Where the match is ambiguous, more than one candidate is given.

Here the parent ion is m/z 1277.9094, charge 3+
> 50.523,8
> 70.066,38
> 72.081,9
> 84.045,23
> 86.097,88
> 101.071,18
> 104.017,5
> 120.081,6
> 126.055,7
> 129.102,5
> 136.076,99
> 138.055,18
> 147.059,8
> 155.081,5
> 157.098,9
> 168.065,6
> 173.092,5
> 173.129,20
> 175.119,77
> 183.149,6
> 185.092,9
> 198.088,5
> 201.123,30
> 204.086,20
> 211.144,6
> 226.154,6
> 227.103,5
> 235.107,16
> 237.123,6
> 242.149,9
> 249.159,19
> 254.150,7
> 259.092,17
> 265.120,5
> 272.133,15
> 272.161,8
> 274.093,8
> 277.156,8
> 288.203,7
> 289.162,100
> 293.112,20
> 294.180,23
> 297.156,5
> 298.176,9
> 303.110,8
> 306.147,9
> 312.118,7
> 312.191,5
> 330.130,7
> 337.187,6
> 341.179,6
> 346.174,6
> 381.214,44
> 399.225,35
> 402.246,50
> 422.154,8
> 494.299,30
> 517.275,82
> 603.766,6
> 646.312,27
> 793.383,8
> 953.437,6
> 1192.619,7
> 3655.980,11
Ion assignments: 175.12 [y1 +R], 289.16 [y2 +N], 402.25 [y3 +L], 517.28 [y4 +D], 646.31 [y5 +E], 793.38 [y6 +F], 185.09 [b2 +SP], 298.18 [b3 +L], 399.23 [b4 +T], 272.13 [y2-17], 603.77 [y9-17(2+)], 381.21 [b4-18], 494.30 [b5-18], 157.10 [a2], 183.15 [internal PL-28], 211.14 [internal PL], 227.10 [internal PE], 235.11 [internal AY], 237.12 [internal YT-28], 242.15 [internal IQ], 249.16 [internal YI-28], 259.09 [internal EE], 265.12 [internal YT], 277.16 [internal YI], 293.11 [internal EY], 294.18 [internal PLT-18], 303.11 [internal QC[+71.0371]], 306.15 [internal AAY], 312.12 [internal EEA-18], 312.19 [internal PLT], 330.13 [internal EEA], 422.15 [internal YEE], 70.07 [imm P], 84.05 [imm E-18], 86.10 [imm L/I], 101.07 [imm Q], 120.08 [imm F], 136.08 [imm Y]
Proposed sequence: SPLTIC[+71.0371]YPEYTGSNTYEEAAAYIQC[+71.0371]QFEDLNR (0.90)
PTMs: propionamide on C6 and propionamide on C25
Elemental formula: C168H247N41O58S2
Precursor mass error: -0.4 ppm
Matched intensity: 80%
Cleavages seen: 9 of 31
Protein: Guanine nucleotide-binding protein G(i) subunit alpha-3 (GNAI3, P08754)
Observed mass: 3830.706 Da

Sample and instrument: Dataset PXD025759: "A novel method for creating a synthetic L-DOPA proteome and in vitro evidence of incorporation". In terms of species, the sample is from Homo sapiens. Sample conditions: strain: SH-SY5Y; material: cell lysate tryptic digest (pooled, untreated cells); treatment: none (unconverted control digest); dose: none. Digest: trypsin. Recorded on Q Exactive.